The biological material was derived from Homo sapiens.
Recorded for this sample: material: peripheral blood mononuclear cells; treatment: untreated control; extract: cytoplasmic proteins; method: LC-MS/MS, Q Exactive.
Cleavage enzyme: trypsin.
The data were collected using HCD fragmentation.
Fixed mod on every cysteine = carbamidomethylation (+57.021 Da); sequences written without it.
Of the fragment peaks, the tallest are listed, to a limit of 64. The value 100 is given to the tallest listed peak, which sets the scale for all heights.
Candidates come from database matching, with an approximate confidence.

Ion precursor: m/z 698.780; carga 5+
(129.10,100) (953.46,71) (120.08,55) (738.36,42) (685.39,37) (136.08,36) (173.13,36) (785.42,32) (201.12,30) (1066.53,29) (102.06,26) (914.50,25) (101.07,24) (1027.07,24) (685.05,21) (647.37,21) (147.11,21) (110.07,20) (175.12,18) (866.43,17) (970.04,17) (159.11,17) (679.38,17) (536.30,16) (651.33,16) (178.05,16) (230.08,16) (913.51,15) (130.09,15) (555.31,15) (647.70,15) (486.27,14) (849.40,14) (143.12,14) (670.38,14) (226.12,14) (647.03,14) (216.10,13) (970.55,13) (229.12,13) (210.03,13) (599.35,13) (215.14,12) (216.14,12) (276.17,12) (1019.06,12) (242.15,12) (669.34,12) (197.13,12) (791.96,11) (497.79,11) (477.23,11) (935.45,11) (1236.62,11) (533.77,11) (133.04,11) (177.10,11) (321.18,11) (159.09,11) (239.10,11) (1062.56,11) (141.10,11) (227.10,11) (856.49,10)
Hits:
1) VRTELADKVTKLQ[Deamidated]VELDNVTGLLSQSDSKSSK | 95%
Mods: deamidation on Q13
Molecular formula: C148H257N41O55
Theoretical neutral mass: 3488.8574 Da
Matched intensity: 62%
Bonds covered: 19 of 31
Protein's organism: Homo sapiens
Residues the ladder does not order: V1-E4, V9-V14, L16-D17, G21-L22, S28-K29
Ion assignments:
(129.10,100)[y1-H2O+] (953.46,71)[y9+] (120.08,55)[?] (738.36,42)[y7+] (685.39,37)[b18+++] (136.08,36)[?] (173.13,36)[internal VT-CO] (785.42,32)[b7+] (201.12,30)[internal VT] (1066.53,29)[y10+] (102.06,26)[E immonium] (914.50,25)[?] (101.07,24)[Q immonium] (1027.07,24)[?] (685.05,21)[?] (647.37,21)[b17+++] (147.11,21)[y1+] (110.07,20)[?] (175.12,18)[?] (866.43,17)[y8+] (970.04,17)[?] (159.11,17)[?] (679.38,17)[?] (536.30,16)[y5+] (651.33,16)[y6+] (178.05,16)[?] (230.08,16)[internal DN] (913.51,15)[b8+] (130.09,15)[y1-NH3+] (555.31,15)[?] (647.70,15)[?] (486.27,14)[b4+] (849.40,14)[y8-NH3+] (143.12,14)[?] (670.38,14)[b6+] (226.12,14)[?] (647.03,14)[?] (216.10,13)[internal SQ] (970.55,13)[b17++] (229.12,13)[internal Q[Deamidated]V] (210.03,13)[?] (599.35,13)[b5+] (215.14,12)[?] (216.14,12)[y2-H2O+] (276.17,12)[?] (1019.06,12)[b18-NH3++] (242.15,12)[?] (669.34,12)[y13++] (197.13,12)[?] (791.96,11)[b14++] (497.79,11)[b9-H2O++] (477.23,11)[y9++] (935.45,11)[y9-H2O+] (1236.62,11)[y12+] (533.77,11)[y10++] (133.04,11)[?] (177.10,11)[?] (321.18,11)[y3+] (159.09,11)[?] (239.10,11)[?] (1062.56,11)[?] (141.10,11)[?] (227.10,11)[?] (856.49,10)[b15++]